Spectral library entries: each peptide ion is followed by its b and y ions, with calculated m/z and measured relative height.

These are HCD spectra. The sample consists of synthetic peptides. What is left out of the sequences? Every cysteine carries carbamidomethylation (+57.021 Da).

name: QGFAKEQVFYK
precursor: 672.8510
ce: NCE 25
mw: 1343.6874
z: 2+
mzs: [1216.636,1198.589,1159.615,1035.526,1012.546,941.509,888.457,813.414,789.389,684.372,661.330,608.822,599.798,580.311,556.313,518.267,506.777,471.258,457.245,404.193,333.156,310.176,186.087,147.113]
intensities: [0.130,0.220,0.200,0.270,0.460,0.480,0.210,0.810,0.100,0.260,0.070,0.520,0.100,0.300,0.230,0.100,0.110,0.120,0.650,0.180,0.510,1.000,0.160,0.710]
assignment: ["y10","b10","y9","b9","y8","y7","b8","y6","b7","y5","b6","y10 2+","b10 2+","y9 2+","y4","b9 2+","y8 2+","y7 2+","y3","b4","b3","y2","b2","y1"]

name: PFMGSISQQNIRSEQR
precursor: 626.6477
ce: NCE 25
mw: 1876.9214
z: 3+
mzs: [890.942,817.407,788.383,751.887,723.376,680.346,679.860,623.318,579.802,520.222,433.190,376.169,303.178,245.128]
intensities: [0.320,1.000,0.030,0.500,0.090,0.040,0.060,0.130,0.020,0.010,0.010,0.060,0.030,0.250]
assignment: ["y15 2+","y14 2+","b14 2+","y13 2+","y12 2+","b12 2+","y11 2+","y10 2+","y9 2+","b5","b4","b3","y2","b2"]

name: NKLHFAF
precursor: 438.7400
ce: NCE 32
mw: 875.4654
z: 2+
mzs: [762.430,711.394,640.357,634.335,521.251,493.288,381.719,320.682,247.148,243.145,237.123,166.086]
intensities: [0.082,0.066,0.066,0.098,0.131,0.935,0.082,0.197,0.148,0.098,0.344,1.000]
assignment: ["y6","b6","b5","y5","y4","b4","y6 2+","b5 2+","b4 2+","b2","y2","y1"]

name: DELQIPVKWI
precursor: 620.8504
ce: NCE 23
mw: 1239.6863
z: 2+
mzs: [1109.599,996.624,923.520,883.540,795.425,755.481,642.397,599.304,555.303,545.345,498.816,486.219,446.276,358.161,318.181,245.077,132.102]
intensities: [0.220,0.040,0.070,0.130,0.070,0.280,1.000,0.430,0.060,0.060,0.070,0.450,0.160,0.190,0.140,0.260,0.100]
assignment: ["b9","y8","b8","y7","b7","y6","y5","b5","b9 2+","y4","y8 2+","b4","y3","b3","y2","b2","y1"]

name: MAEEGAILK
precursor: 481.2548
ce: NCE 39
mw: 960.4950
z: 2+
mzs: [830.462,759.425,630.382,501.340,444.318,373.281,332.127,260.197,203.085,147.113]
intensities: [0.470,0.380,0.370,0.520,0.140,0.380,0.100,1.000,0.760,0.650]
assignment: ["y8","y7","y6","y5","y4","y3","b3","y2","b2","y1"]

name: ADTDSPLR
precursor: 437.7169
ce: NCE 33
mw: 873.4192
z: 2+
mzs: [803.389,688.362,587.315,472.288,385.256,288.203,187.071,175.119]
intensities: [0.150,0.560,0.480,1.000,0.350,0.050,0.280,0.170]
assignment: ["y7","y6","y5","y4","y3","y2","b2","y1"]

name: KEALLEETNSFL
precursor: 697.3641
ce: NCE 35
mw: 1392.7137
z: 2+
mzs: [1262.626,1115.558,1028.526,914.483,813.435,684.393,581.293,558.283,555.350,514.767,457.745,442.266,407.221,366.202,342.700,329.182,279.170,258.145,132.102]
intensities: [0.030,0.500,0.270,0.360,0.550,0.530,0.030,0.300,0.780,0.020,0.050,0.520,0.030,0.060,0.030,0.250,1.000,0.250,0.490]
assignment: ["b11","b10","b9","b8","b7","b6","y5","b10 2+","b5","b9 2+","b8 2+","b4","b7 2+","y3","b6 2+","b3","y2","b2","y1"]

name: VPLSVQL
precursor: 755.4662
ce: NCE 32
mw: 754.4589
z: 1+
mzs: [656.398,624.372,496.313,446.261,397.245,359.229,310.213,260.160,197.128]
intensities: [0.427,0.427,0.427,0.073,1.000,0.085,0.342,0.354,0.598]
assignment: ["y6","b6","b5","y4","b4","y3","b3","y2","b2"]

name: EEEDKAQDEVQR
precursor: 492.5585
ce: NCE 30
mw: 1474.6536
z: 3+
mzs: [973.506,845.411,774.374,673.813,646.315,609.291,544.770,531.289,487.257,402.246,387.691,323.661,303.178,259.092,201.627,175.119]
intensities: [0.010,0.420,0.270,0.120,1.000,0.590,0.610,0.620,0.380,0.940,0.020,0.010,0.640,0.080,0.050,0.240]
assignment: ["y8","y7","y6","y11 2+","y5","y10 2+","y9 2+","y4","y8 2+","y3","y6 2+","y5 2+","y2","b2","y3 2+","y1"]

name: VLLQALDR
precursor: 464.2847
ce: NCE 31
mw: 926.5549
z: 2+
mzs: [828.494,715.410,602.326,474.267,403.230,290.146,213.160,175.119]
intensities: [0.180,1.000,0.480,0.420,0.110,0.040,0.410,0.170]
assignment: ["y7","y6","y5","y4","y3","y2","b2","y1"]

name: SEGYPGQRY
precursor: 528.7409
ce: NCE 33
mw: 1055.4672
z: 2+
mzs: [840.400,783.378,620.315,523.262,437.167,310.661,274.103,217.082]
intensities: [0.330,0.030,1.000,0.060,0.020,0.130,0.340,0.270]
assignment: ["y7","y6","y5","y4","b4","y5 2+","b3","b2"]

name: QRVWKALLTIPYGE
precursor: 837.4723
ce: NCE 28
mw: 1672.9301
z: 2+
mzs: [1209.747,1096.663,995.615,882.531,792.414,769.447,735.435,698.410,653.903,605.377,578.282,570.315,548.835,498.311,465.198,384.235,368.145,285.167,148.060]
intensities: [0.634,0.065,0.075,0.043,0.021,0.021,0.043,0.065,0.021,0.097,0.065,0.032,0.054,0.021,1.000,0.011,0.065,0.011,0.032]
assignment: ["b10","b9","b8","b7","y7","b6","b12 2+","b5","b11 2+","b10 2+","y5","b4","b9 2+","b8 2+","y4","b3","y3","b2","y1"]

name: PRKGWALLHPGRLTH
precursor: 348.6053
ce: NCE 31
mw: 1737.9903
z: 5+
mzs: [922.562,809.478,792.468,696.394,680.384,679.378,625.357,583.331,557.828,530.314,526.310,522.309,465.767,461.785,439.278,409.225,405.243,382.256,372.221,348.701,348.542,340.696,313.182,292.169,273.152,257.124,254.161,227.466,220.142,195.115,191.632,156.077]
intensities: [0.010,0.160,0.010,0.120,0.310,0.010,0.040,0.200,0.010,0.010,0.060,0.010,0.010,0.070,0.070,0.090,0.320,0.050,0.020,0.170,0.010,1.000,0.040,0.160,0.040,0.060,0.100,0.170,0.020,0.020,0.020,0.560]
assignment: ["b8","b7","b14 2+","b6","y6","y12 2+","b5","y5","y10 2+","b9 2+","y4","y9 2+","y8 2+","b8 2+","b4","y7 2+","b7 2+","b3","y10 3+","b6 2+","y9 3+","y6 2+","b5 2+","y5 2+","y7 3+","y2","b2","y6 3+","b4 2+","y5 3+","b3 2+","y1"]

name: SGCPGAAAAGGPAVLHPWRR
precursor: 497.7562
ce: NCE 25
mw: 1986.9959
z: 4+
mzs: [793.937,765.426,729.907,694.389,672.277,658.870,623.352,615.321,601.240,594.841,566.330,561.978,530.203,517.804,482.285,459.166,439.583,432.751,415.904,396.896,377.889,305.091,175.119,145.061]
intensities: [0.020,0.020,0.060,0.220,0.210,0.490,1.000,0.020,0.220,0.210,0.240,0.160,0.110,0.030,0.040,0.020,0.040,0.030,0.020,0.050,0.100,0.060,0.030,0.010]
assignment: ["y16 2+","y15 2+","y14 2+","y13 2+","b8","y12 2+","y11 2+","y18 3+","b7","y10 2+","y9 2+","y17 3+","b6","y8 2+","y7 2+","b5","y12 3+","y6 2+","y11 3+","y10 3+","y9 3+","b3","y1","b2"]